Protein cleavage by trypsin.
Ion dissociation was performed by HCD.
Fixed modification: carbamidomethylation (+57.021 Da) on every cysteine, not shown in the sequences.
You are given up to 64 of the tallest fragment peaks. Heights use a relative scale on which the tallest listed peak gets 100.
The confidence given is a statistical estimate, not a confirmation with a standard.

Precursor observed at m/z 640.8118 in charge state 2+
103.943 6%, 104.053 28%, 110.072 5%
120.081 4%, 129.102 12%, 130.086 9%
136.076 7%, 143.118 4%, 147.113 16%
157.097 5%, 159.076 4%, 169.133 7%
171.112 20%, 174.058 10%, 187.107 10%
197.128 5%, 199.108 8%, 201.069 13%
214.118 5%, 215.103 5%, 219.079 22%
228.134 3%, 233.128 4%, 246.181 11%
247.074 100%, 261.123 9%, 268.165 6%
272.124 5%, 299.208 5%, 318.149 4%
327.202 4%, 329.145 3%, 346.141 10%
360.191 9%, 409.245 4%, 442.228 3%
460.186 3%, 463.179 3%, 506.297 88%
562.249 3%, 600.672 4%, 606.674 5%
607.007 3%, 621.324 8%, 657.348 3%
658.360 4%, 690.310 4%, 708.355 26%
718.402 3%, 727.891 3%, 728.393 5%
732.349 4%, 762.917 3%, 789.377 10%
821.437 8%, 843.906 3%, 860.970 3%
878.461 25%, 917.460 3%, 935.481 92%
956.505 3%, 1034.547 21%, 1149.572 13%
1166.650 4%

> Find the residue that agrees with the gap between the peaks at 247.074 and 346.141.
Here the gap is 99.067, a match for valine (V) with its residue mass of 99.068.

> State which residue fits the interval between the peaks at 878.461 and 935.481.
The step is 57.020; glycine (G) has residue mass 57.021 and matches it.

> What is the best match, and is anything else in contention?
MDVGGLSDPYVK (near certain)

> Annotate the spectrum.
247.07 b2; 935.48 y9; 506.30 y4; 104.05 M immonium; 708.36 y6; 878.46 y8; 219.08 a2; 1034.55 y10; 171.11 internal GL; 147.11 y1; 1149.57 y11; 129.10 y1-H2O; 246.18 y2; 346.14 b3; 187.11 internal DV-CO; 130.09 y1-NH3; 261.12 internal PY; 360.19 internal PYV; 821.44 y7; 621.32 y5; 136.08 Y immonium; 272.12 internal DVG; 215.10 internal DV; 214.12 internal VGG; 157.10 internal VG; 233.13 internal PY-CO; 143.12 internal GL-CO; 409.25 y3; 318.15 a3; 327.20 internal VGGL; 460.19 b5; 329.15 internal DVGG; 228.13 internal GGL; 463.18 internal SDPY

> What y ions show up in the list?
y1, y2, y3, y4, y5, y6, y7, y8, y9, y10 and y11.

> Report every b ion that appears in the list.
b2, b3 and b5.

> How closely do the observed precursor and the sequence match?
Theoretical m/z = 640.8132, thus error = -2.2 ppm.